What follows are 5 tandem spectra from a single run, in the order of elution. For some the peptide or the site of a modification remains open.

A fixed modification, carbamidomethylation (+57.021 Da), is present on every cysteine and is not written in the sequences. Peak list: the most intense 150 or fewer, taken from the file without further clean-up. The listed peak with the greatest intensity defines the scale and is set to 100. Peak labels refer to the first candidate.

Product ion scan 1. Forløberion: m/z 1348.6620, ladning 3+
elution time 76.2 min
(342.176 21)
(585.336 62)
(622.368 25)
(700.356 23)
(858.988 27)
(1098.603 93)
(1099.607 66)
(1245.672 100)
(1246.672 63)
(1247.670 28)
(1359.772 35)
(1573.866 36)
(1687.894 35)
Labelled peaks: 622.368 y5 | 1098.603 y9 | 1245.672 y10 +F | 342.176 b4 | 1099.607 y9 isotope | 1246.672 y10 isotope | 1247.670 y10 2nd isotope
Proposed sequence: GVQGMGTNEDDFVEHLISTSTHDTILFFSNKGKVYR with an M+1 precursor
Probability: 55%

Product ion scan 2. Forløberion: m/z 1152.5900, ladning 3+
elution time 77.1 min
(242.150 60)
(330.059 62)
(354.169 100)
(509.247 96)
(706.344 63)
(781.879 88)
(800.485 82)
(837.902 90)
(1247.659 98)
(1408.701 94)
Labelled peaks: 800.485 y7 | 1247.659 y12 | 509.247 b8++ | 837.902 b14++ | 354.169 b3-H2O | 242.150 IQ internal
Proposed sequence: HPHQEFIQIDTTNILFICGGAFDGIEQIIK with an M+1 precursor
Probability: 60%

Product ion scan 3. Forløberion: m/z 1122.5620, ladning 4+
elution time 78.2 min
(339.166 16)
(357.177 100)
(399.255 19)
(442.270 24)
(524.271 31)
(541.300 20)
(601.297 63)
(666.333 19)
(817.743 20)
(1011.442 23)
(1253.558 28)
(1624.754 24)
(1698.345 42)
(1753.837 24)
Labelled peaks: 666.333 y5 | 1011.442 y8 +SEE | 1253.558 y10 +LE | 1624.754 y13 +ENK | 357.177 b3 +LEN | 541.300 b5 +IA | 339.166 b3-H2O | 524.271 b5-NH3
Proposed sequence: LENIAIPDPKPAMFYEAEEFVTLIKENKLESEENTFER with an M+3 precursor
Probability: 50%
Alternative assignments: LENIAIPDPKPAMFYEAEEFVTLIKEN[Deamidated]KLESEENTFER with an M+2 precursor (confidence 5%)
A deamidated peptide is hard to tell from a heavier isotope of the unmodified one.

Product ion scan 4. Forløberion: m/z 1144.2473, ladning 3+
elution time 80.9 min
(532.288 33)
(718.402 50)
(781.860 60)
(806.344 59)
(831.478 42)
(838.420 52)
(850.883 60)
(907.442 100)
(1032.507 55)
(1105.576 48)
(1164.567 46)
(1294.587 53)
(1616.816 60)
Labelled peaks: 718.402 y6 | 831.478 y7 +L | 806.344 b7 | 1032.507 b9 +LL | 1294.587 b11 +FD | 781.860 b13++ +MH
Proposed sequence: HSDTEHVLLFDMHHIISDGASVGVLIEELSK with an M+2 precursor
Probability: 60%

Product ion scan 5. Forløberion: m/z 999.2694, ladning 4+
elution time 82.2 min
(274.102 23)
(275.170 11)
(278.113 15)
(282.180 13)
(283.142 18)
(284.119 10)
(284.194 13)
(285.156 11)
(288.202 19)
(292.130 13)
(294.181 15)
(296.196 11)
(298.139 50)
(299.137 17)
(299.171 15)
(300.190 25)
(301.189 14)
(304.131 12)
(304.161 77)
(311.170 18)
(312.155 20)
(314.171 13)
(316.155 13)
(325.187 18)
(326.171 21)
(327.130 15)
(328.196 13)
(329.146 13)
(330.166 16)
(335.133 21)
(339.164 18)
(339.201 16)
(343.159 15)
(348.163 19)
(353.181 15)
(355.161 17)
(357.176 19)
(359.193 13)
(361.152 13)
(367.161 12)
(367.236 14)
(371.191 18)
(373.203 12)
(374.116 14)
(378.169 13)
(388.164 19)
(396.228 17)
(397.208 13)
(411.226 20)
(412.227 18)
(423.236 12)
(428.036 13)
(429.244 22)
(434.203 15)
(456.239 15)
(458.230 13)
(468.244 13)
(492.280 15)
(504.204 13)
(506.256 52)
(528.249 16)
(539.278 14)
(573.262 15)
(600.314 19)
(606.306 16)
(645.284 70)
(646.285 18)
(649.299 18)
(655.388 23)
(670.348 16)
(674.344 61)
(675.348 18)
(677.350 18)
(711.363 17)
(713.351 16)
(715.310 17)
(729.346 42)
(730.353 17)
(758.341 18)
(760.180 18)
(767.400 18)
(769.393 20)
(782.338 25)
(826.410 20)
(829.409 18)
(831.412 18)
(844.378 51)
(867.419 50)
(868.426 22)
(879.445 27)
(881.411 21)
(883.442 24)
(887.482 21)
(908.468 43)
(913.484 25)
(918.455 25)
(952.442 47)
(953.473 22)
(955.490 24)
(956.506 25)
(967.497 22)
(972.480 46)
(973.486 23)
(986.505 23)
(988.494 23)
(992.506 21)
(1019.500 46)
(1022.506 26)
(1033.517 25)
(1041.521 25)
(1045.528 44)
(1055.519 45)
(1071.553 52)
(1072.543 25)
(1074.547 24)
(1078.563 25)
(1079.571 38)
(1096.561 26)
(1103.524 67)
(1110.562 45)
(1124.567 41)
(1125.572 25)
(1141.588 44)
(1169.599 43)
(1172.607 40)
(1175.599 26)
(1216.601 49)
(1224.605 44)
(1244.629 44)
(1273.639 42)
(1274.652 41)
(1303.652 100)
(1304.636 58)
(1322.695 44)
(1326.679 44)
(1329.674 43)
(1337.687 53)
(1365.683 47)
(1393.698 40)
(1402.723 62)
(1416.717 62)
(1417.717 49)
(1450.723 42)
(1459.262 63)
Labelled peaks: 275.170 y2 +QK | 600.314 y5 +STH | 729.346 y6 +E | 844.378 y7 +D | 972.480 y8 +K | 1103.524 y9 +M | 1216.601 y10 +L | 1303.652 y11 +S | 1416.717 y12 +I | 1078.563 y19++ | 1337.687 y23++ | 300.190 b3 +SLV | 1393.698 y24-NH3++ | 282.180 b3-H2O | 1172.607 b12-H2O | 1124.567 b21-NH3++ | 274.102 TDG internal | 299.171 LGQ internal | 335.133 NGY internal | 339.164 NIE-H2O internal | 353.181 IEQ-H2O internal | 357.176 NIE internal | 371.191 IEQ internal | 434.203 NGYV internal | 730.353 y6 isotope | 973.486 y8 isotope | 1417.717 y12 isotope
Proposed sequence: SLVTDGANGYVIEQYNIEKLGQAIISLMKDESTHQK with an M+1 precursor
Probability: 55%
Alternative assignments: SLVTDGAN[Deamidated]GYVIEQYNIEKLGQAIISLMKDESTHQK (confidence 20%); SLVTDGANGYVIEQYN[Deamidated]IEKLGQAIISLMKDESTHQK (confidence 10%)
A deamidated peptide is hard to tell from a heavier isotope of the unmodified one.

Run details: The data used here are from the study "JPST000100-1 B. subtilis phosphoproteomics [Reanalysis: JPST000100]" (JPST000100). The analysed material came from Bacillus subtilis. Sample conditions: extract: phosphopeptide enrichment. The sample was digested using trypsin. Spectra were acquired on TripleTOF 5600.